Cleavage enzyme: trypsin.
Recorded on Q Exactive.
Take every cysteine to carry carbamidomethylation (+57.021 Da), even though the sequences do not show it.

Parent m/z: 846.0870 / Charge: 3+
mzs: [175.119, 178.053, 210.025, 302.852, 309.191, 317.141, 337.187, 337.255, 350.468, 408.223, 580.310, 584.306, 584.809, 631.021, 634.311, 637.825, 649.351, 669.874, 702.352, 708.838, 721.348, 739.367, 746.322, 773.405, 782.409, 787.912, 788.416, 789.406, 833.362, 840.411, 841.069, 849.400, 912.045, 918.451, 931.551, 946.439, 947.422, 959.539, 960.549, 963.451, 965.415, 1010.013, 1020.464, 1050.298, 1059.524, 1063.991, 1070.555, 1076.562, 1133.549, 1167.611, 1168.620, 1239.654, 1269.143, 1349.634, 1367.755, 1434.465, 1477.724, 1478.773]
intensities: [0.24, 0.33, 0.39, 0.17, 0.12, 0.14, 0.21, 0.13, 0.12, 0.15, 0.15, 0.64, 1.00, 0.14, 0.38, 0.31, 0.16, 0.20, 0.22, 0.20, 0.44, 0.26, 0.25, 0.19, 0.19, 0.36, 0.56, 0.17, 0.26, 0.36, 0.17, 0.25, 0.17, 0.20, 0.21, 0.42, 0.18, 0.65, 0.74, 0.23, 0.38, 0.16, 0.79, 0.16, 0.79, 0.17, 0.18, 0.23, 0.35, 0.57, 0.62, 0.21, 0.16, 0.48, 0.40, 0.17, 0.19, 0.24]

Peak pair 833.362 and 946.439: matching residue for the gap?
gap=113.077; residue=leucine or isoleucine (L/I); residue mass=113.084

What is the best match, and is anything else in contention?
1. TRMQNDSILKSELGNQSPSTSSR | 99%

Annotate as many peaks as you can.
y1 +R 175.119, y6 634.311, y7 +S 721.348, y8 +Q 849.400, y9 +N 963.451, y10 +G 1020.464, y11 +L 1133.549, y13 +SE 1349.634, y14 +K 1477.724, y14++ 739.367, b6 746.322, b7 +S 833.362, b8 +I 946.439, b9 +L 1059.524, b11++ +KS 637.825, b12++ +E 702.352, a8 918.451, precursor-NH3+++ 840.411

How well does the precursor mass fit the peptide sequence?
theoretical_mz=846.0855; error=+1.8 ppm.